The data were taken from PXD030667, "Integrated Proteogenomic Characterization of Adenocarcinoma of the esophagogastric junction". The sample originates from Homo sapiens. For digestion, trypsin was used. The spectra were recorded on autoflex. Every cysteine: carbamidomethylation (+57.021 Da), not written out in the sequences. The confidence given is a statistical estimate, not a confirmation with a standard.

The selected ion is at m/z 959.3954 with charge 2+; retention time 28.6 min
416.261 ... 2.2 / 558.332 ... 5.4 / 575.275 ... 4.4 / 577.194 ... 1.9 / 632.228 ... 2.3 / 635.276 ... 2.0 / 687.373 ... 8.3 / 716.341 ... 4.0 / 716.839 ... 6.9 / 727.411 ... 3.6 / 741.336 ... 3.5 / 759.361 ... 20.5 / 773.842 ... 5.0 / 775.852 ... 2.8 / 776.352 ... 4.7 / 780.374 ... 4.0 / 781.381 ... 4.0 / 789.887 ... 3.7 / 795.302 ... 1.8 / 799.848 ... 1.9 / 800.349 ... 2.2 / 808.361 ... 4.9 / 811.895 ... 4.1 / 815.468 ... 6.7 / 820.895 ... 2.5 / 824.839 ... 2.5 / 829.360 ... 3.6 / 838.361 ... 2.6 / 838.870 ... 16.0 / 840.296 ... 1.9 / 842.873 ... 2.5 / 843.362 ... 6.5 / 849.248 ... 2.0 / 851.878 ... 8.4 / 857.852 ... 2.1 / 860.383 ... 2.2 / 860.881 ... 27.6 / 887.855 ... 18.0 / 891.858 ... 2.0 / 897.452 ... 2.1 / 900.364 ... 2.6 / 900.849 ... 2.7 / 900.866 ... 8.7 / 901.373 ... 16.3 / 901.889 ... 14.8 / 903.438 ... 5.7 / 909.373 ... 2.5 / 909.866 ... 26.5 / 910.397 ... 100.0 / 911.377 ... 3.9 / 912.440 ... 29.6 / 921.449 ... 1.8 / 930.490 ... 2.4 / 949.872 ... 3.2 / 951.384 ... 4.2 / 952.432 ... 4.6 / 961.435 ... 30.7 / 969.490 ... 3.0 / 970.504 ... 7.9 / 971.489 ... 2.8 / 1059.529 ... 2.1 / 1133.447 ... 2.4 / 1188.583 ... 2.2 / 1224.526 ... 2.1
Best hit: FGS(ph)DNEEEDKEAAQLR - 0.99
Mass error: -1.4 ppm | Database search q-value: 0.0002 | Protein: Elongation factor 1-delta (EEF1D, P29692)
Peak identities: prec-H3PO4^2 = 910.397; y6 = 687.373; y12^2+i = 716.839; y7 = 815.468; y5 = 558.332; y13^2 = 773.842; y14-H3PO4^2 = 808.361; y12^2 = 716.341; y8 = 930.490; b10-H3PO4 = 1133.447; b6-H3PO4 = 632.228; y3 = 416.261; y10 = 1188.583; y9 = 1059.529